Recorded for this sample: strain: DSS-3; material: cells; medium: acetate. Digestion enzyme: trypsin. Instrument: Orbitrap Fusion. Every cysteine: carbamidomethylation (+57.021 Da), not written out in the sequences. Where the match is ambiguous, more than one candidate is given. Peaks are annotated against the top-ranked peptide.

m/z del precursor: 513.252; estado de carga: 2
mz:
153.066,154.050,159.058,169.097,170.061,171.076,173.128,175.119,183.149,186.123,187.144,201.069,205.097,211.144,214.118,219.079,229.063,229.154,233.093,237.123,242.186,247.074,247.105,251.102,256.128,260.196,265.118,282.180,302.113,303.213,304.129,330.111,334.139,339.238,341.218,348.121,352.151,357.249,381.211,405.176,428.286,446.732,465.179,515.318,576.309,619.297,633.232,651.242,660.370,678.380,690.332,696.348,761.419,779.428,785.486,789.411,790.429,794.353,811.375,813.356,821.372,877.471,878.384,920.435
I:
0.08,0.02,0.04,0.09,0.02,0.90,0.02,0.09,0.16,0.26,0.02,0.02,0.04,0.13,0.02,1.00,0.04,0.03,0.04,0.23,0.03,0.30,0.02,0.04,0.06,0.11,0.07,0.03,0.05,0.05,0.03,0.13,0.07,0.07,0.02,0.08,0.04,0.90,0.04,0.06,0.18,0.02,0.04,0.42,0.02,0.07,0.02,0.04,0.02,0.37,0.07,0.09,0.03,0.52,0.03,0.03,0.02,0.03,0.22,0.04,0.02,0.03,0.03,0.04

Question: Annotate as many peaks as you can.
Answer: 260.196 is y2; 357.249 is y3; 428.286 is y4; 515.318 is y5; 678.380 is y6; 779.428 is y7; 247.074 is b2; 348.121 is b3; 242.186 is y2-H2O; 339.238 is y3-H2O; 660.370 is y6-H2O; 761.419 is y7-H2O; 381.211 is y7-H2O(2+); 446.732 is y8-H2O(2+); 229.063 is b2-H2O; 330.111 is b3-H2O; 651.242 is b6-H2O; 219.079 is a2; 169.097 is internal AP; 183.149 is internal PL-CO; 211.144 is internal PL; 233.093 is internal MT; 237.123 is internal TY-CO; 247.105 is internal TY-H2O; 251.102 is internal YS; 256.128 is internal SAP; 265.118 is internal TY; 282.180 is internal APL; 334.139 is internal TYS-H2O; 352.151 is internal TYS

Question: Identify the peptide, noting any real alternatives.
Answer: DMTYSAPLK
ID confidence: very strong, 99%

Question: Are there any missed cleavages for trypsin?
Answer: No.

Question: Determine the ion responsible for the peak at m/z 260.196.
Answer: m/z 260.196, ion y2, the last 2 residues (LK), charge 1+.